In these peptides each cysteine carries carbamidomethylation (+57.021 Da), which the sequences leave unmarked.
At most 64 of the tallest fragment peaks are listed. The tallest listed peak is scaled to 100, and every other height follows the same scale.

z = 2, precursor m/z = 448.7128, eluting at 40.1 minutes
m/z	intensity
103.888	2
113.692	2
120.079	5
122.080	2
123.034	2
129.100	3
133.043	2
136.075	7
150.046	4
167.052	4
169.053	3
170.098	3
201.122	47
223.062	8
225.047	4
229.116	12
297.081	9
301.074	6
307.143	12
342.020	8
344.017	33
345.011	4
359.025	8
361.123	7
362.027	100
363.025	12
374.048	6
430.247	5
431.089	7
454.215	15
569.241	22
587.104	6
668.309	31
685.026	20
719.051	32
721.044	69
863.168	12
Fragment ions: imm F at 120.079; imm C(cam) at 133.043; a2 at 201.122; b2 at 229.116; y2 at 307.143; y3 at 454.215; y4 at 569.241; y5 at 668.309
Proposed peptide: DLVDFCK (high)
Monoisotopic mass: 895.4110 Da | Intensity explained: 27% | Backbone bonds with an ion: 4 of 6 | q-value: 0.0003

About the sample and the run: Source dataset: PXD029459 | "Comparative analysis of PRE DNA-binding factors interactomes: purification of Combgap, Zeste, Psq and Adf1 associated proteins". The specimen is from Drosophila melanogaster. Sample conditions: strain: S2 cells; material: nuclear extract; extract: immunoprecipitation eluate. The proteins had been digested by trypsin. Acquired on Orbitrap Fusion Lumos.